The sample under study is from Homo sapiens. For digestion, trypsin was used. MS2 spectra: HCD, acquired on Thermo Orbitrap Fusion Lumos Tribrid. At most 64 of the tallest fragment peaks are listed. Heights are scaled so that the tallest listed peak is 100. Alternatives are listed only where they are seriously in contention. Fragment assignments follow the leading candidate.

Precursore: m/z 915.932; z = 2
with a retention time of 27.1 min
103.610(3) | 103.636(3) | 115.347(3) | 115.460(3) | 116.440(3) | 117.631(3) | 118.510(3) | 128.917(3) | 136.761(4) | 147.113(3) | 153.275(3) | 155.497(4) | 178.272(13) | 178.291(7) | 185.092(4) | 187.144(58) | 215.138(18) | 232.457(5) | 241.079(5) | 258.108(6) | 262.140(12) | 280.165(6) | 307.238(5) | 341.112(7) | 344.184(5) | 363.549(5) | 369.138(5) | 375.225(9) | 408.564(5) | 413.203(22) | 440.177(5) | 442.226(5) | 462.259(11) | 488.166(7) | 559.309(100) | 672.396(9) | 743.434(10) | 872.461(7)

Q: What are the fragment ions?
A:
- y1, 147.113
- y2, 262.140
- y3, 375.225
- y4, 462.259
- y5, 559.309
- y6, 672.396
- y7, 743.434
- y8, 872.461
- b2, 215.138
- b3, 344.184
- a2, 187.144
- int. PS, 185.092
- int. EQ, 258.108
- int. PSLD, 413.203
- int. ENDE, 488.166

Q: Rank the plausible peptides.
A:
#1 TLENDEEQEALPSLDK - 0.99

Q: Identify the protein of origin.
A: 5'-nucleotidase domain-containing protein 1 (NT5DC1, Q5TFE4), residues 266 to 281.